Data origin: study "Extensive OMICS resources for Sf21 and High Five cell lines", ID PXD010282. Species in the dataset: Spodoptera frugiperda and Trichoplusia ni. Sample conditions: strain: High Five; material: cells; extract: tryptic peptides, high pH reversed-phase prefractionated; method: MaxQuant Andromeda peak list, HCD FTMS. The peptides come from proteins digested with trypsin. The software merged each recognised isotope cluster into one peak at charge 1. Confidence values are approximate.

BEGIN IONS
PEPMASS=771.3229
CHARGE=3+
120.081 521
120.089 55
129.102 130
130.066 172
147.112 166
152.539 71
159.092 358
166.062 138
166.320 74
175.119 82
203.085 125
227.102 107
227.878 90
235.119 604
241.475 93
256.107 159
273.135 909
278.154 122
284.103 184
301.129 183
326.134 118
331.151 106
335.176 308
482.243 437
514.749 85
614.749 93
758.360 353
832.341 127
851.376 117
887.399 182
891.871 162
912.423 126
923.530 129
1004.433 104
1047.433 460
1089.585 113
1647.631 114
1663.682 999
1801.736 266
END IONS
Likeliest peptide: NWNPHPEEFNC[+57.0215]EEFFGMK [99%]
Modified residues: carbamidomethylation on C11
Calculated mass: 2310.9463 Da
Error: +0.3 ppm
Intensity explained: 73%
Protein match: Tetratricopeptide repeat protein 27 (LOC113508758, A0A7E5X547)
Residues: 84-101
Stretches of unproven order: N1-W2, N3-H5, P6-E8, F9-N10, E13-F14
Peak identities: 1663.682 is y13, 273.135 is a2, 235.119 is internal-PH, 120.081 is imm F, 1047.433 is y8, 482.243 is y4, 159.092 is imm W, 758.360 is y6, 335.176 is y3, 284.103 is b2-NH3, 301.129 is b2, 887.399 is y7, 147.112 is y1, 891.871 is y14-H2O²⁺, 129.102 is y1-H2O, 832.341 is y13²⁺, 278.154 is y2, 227.102 is internal-PE, 1004.433 is b8